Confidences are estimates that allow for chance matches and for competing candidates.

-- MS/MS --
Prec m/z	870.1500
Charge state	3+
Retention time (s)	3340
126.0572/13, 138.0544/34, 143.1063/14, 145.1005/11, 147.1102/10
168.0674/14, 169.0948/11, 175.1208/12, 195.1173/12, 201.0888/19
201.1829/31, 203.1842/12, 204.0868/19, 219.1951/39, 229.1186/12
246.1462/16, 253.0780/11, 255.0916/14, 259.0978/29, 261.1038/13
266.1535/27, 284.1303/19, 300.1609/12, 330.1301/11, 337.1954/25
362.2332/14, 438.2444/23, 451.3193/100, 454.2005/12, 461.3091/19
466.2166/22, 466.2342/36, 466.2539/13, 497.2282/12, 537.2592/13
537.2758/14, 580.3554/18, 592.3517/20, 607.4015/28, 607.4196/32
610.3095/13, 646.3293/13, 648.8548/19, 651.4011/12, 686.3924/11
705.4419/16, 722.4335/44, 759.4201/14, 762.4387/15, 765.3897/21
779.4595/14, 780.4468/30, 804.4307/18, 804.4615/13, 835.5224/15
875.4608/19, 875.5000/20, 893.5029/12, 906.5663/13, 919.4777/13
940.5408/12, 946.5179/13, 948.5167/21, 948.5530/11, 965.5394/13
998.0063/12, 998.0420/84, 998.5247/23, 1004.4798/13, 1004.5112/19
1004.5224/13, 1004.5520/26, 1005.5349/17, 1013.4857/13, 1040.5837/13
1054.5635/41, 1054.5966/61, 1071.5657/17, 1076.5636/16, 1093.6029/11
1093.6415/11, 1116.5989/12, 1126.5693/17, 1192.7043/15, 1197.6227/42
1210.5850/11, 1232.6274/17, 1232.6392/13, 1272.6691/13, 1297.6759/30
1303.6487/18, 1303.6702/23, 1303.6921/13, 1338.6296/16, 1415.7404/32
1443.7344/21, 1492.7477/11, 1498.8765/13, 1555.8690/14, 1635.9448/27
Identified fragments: 451.3193 is y1, 580.3554 is y2, 651.4011 is y3, 780.4468 is y4, 1093.6029 is y7, 804.4307 is b4, 875.4608 is b5, 1004.5224 is b6, 1232.6274 is b8, 1303.6702 is b9, 762.4387 is y4-18, 875.5000 is y5-18, 1004.5520 is y6-18, 1005.5349 is y6-17, 1076.5636 is y7-17
What it could be:
1. [iTRAQ8plex]-QLEEAEIDAIVAEIEAEK[iTRAQ8plex] [99%]
Formula: C100[13C]14H190N26[15N]2O40; Error: +6.8 ppm; Explained intensity: 18%; Bonds covered: 10 of 17; From protein: Proteasome subunit alpha type (Ahy_A01g003955, A0A445EUM0); Taxon: Arachis hypogaea; Observed mass: 2607.428 Da

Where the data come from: The sample was sourced from Arachis hypogaea. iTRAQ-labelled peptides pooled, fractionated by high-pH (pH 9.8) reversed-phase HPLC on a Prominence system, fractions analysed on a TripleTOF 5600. Conditions of this sample: run type: fraction series; material: shell; extract: high-pH reversed-phase peptide fraction; itraq channels: mixed treatment conditions. The enzyme used for digestion was trypsin. Instrument = TripleTOF 5600.